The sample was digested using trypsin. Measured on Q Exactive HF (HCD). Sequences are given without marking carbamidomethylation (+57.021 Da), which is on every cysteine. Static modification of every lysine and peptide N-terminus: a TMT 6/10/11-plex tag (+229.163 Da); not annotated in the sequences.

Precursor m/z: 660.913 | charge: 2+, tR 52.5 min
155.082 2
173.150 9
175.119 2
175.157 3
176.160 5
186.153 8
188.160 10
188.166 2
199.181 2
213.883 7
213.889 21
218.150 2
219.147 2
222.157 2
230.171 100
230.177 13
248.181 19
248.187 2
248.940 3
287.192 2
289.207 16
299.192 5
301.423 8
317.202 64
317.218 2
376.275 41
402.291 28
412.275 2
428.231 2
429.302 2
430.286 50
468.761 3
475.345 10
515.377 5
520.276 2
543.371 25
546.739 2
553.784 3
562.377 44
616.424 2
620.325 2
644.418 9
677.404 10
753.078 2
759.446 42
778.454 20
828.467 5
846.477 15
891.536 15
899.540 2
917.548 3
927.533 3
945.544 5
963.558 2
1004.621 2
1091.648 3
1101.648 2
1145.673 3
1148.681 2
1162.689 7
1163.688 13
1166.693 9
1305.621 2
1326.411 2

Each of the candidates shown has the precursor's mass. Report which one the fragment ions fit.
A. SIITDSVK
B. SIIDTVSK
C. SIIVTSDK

The answer is A. Matched ions (b and y): 14 for A, 10 for B and 8 for C.

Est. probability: 99%
Ions assigned:
- intact tag, 230.171
- b1, 317.202
- b2, 430.286
- y3, 562.377
- b5, 759.446
- y1, 376.275
- a2, 402.291
- b3, 543.371
- y5, 778.454
- a1, 289.207
- b6, 846.477
- y6, 891.536
- y2, 475.345
- y4, 677.404
- b4, 644.418
- b6-H2O, 828.467
- a3, 515.377
- b7, 945.544
- b7-H2O, 927.533
- a7, 917.548
- b2-H2O, 412.275
- y7, 1004.621
- a4, 616.424